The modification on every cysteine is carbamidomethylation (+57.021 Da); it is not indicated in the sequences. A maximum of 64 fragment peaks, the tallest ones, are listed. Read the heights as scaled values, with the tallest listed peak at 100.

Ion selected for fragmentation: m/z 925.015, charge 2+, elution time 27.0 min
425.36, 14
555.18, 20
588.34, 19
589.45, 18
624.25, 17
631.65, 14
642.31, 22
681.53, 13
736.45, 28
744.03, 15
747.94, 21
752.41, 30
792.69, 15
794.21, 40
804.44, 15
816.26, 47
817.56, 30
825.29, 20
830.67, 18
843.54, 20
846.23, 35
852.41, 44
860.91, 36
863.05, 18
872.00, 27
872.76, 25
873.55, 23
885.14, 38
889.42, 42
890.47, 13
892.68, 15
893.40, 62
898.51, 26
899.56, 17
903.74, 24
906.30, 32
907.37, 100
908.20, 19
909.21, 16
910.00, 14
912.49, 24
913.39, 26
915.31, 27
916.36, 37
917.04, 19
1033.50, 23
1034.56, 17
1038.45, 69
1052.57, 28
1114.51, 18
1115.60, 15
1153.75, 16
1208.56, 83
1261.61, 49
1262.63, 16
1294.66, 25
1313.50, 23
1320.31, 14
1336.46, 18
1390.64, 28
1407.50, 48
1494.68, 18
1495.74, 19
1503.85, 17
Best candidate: KLLAENQHVLDELQAK - very strong, 99%
Monoisotopic mass: 1848.0105 Da
Explained intensity: 26%
Cleavages seen: 10 of 15
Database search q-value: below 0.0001
Residues whose order the peaks leave open: A4-E5, N6-Q7, L10-D11, Q14-K16
Ion assignments: b11 = 1261.61, y7 = 816.26, y15++ = 860.91, b13++ = 752.41, y9 = 1052.57, b12 = 1390.64, y8 = 915.31, y11 = 1294.66, b9 = 1033.50, y13++ = 747.94, b5 = 555.18, y13 isotope = 1495.74, y5 = 588.34, y13 = 1494.68, b9 isotope = 1034.56, b13 = 1503.85, b11 isotope = 1262.63, y14++ = 804.44

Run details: Sample origin: Eubacterium limosum. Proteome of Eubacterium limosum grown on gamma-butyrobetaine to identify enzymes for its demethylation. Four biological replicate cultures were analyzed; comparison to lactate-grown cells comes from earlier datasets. Recorded for this sample: strain: ATCC 8486; genome: CP019962.1; material: cells; treatment: gamma-butyrobetaine as growth substrate; dose: 50 mM; medium: defined anaerobic low salt medium. Peptides were generated by digestion with trypsin. Data were collected on Orbitrap Fusion. Expect fragment mass errors of up to 0.5 m/z.